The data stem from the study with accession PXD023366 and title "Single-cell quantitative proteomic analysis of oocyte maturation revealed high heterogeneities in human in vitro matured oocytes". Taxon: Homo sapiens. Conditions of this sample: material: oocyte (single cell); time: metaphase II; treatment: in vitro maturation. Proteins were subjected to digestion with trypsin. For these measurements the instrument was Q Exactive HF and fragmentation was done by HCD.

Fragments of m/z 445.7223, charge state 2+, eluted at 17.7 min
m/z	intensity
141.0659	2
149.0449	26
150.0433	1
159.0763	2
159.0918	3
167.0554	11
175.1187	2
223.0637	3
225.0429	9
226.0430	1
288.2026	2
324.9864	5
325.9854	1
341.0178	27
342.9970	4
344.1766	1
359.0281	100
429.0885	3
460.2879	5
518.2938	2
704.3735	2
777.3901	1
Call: GEWTELR (prob. 90%)
Chemical formula: C39H59N11O13
Calculated mass: 889.4294 Da
Matched intensity: 6%
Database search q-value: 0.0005
Protein: PITH domain-containing protein 1 (PITHD1, Q9GZP4)
Protein positions: 174-180
Taxon: Homo sapiens
Order not shown by the fragments: G1-E2, T4-E5
Interpreted peaks:
mz,ion
175.12,y1
288.20,y2
518.29,y4
704.37,y5
344.18,y5-NH3 2+
159.08,a2
159.09,immonium W